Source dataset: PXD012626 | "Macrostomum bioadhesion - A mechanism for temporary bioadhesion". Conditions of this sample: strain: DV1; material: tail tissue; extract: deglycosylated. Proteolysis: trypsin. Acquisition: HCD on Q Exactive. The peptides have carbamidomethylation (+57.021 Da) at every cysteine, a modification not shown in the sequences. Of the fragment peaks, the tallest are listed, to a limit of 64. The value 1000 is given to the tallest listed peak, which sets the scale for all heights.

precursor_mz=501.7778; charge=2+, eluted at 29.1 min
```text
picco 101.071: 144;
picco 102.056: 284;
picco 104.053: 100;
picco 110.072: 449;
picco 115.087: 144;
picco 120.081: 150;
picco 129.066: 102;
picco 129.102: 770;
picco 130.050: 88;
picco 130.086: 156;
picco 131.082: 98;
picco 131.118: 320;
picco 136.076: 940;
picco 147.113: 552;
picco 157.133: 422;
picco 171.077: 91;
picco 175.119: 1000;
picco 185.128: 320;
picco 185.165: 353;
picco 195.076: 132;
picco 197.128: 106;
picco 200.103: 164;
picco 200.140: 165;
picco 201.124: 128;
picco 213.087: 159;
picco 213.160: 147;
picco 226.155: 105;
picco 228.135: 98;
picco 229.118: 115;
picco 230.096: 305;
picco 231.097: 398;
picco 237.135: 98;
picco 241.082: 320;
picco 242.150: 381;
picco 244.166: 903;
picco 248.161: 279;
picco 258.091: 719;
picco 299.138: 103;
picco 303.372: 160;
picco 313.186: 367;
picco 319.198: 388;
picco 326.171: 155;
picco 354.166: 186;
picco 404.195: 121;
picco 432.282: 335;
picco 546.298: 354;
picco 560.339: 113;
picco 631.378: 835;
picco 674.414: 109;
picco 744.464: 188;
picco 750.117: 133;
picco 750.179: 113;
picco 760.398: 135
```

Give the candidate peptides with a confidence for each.
EEIAQLATK (firm)

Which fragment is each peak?
immonium Q 101.071
a(1) 102.056
y(1)-H2O 129.102
y(1)-NH3 130.086
y(1) 147.113
a(2) 231.097
b(2)-H2O 241.082
y(2) 248.161
IAQ internal 313.186
y(3) 319.198
b(3)-H2O 354.166
y(4) 432.282
y(5) 560.339
y(6) 631.378
y(7) 744.464

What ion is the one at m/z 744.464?
What appears at m/z 744.464 is y(7), namely the last 7 residues (IAQLATK), charge 1+.

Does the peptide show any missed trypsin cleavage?
None present.

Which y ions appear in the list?
y1, y2, y3, y4, y5, y6 and y7.